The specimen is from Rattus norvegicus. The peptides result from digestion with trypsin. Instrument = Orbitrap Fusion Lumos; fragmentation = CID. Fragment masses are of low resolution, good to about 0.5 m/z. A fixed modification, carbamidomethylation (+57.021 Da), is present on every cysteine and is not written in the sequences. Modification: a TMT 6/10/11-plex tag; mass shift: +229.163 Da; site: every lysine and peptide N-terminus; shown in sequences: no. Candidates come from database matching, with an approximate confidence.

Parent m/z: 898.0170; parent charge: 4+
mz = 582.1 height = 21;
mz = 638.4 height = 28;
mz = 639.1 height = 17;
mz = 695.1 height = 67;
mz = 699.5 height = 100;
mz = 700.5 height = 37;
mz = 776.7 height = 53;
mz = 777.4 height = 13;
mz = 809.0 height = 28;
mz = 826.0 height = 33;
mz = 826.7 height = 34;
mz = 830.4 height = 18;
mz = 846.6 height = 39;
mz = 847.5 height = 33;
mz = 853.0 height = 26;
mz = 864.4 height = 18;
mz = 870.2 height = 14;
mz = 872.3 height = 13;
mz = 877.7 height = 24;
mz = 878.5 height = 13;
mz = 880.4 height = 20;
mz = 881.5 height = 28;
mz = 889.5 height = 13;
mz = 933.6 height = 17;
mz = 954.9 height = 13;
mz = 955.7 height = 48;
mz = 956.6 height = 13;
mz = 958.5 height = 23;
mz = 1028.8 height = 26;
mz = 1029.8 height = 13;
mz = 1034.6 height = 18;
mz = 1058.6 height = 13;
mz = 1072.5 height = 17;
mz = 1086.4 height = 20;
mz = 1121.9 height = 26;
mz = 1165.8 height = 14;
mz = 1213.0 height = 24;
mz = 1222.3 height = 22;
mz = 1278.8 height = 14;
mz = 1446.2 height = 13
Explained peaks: y4 (699.5), y5 (846.6), y6 (933.6), y7 (1034.6), b8++ (582.1), b9++ (638.4), b10++ (695.1), b11++ (776.7), b12++ (826.0), b14++ (954.9), b15++ (1028.8), b16++ (1086.4), b17++ (1121.9), b23++ (1446.2), b13-H2O++ (881.5), y4 M+1 (700.5)
Plausible peptides: {"VDIHLLELLLYVEEFDASLLTSFPLLK": "confident"}
Calculated mass: 3588.0512 Da
Share of listed intensity explained: 53%
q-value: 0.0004
Neutral mass: 3588.039 Da